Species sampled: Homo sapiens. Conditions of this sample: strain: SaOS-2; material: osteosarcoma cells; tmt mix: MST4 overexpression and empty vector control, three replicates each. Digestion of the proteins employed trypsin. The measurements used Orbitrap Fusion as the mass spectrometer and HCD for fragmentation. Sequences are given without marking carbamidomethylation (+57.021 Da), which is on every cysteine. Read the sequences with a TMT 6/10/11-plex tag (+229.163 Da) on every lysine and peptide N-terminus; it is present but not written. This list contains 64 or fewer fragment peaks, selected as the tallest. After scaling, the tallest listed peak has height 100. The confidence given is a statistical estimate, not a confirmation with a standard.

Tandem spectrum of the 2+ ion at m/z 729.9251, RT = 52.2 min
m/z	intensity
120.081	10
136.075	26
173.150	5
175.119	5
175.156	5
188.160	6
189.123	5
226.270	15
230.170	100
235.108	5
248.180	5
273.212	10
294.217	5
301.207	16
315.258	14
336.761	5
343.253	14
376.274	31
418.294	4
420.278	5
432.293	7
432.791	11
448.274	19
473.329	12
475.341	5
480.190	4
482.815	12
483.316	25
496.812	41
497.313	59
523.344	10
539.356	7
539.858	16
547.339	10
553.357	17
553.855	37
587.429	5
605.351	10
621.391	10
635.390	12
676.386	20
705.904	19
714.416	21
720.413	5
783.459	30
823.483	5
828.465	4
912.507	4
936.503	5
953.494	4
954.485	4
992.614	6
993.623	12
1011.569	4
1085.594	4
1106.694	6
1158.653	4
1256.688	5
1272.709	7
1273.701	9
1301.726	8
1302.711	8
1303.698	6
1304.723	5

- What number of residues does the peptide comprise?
  Number of residues: 8.

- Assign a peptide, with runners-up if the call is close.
  1. AFVEPYFK | 0.99

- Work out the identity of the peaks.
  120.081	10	imm F
136.075	26	imm Y
173.150	5	?
175.119	5	?
175.156	5	?
188.160	6	?
189.123	5	?
226.270	15	?
230.170	100	intact tag
235.108	5	?
248.180	5	?
273.212	10	a1+
294.217	5	?
301.207	16	b1+
315.258	14	?
336.761	5	?
343.253	14	?
376.274	31	y1+
418.294	4	?
420.278	5	a2+
432.293	7	?
432.791	11	?
448.274	19	b2+
473.329	12	?
475.341	5	?
480.190	4	?
482.815	12	?
483.316	25	?
496.812	41	?
497.313	59	?
523.344	10	y2+
539.356	7	?
539.858	16	?
547.339	10	b3+
553.357	17	?
553.855	37	?
587.429	5	?
605.351	10	?
621.391	10	?
635.390	12	?
676.386	20	b4+
705.904	19	?
714.416	21	?
720.413	5	?
783.459	30	y4+
823.483	5	?
828.465	4	?
912.507	4	y5+
936.503	5	b6+
953.494	4	?
954.485	4	?
992.614	6	?
993.623	12	?
1011.569	4	y6+
1085.594	4	?
1106.694	6	?
1158.653	4	?
1256.688	5	?
1272.709	7	?
1273.701	9	?
1301.726	8	?
1302.711	8	?
1303.698	6	?
1304.723	5	?

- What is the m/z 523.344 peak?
  m/z: 523.344 | Ion: y2+ | Description: the last 2 residues (FK), charge 1+

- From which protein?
  DNA endonuclease RBBP8 (RBBP8, Q99708), residues 775 to 782.

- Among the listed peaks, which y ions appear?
  y1, y2, y4, y5 and y6.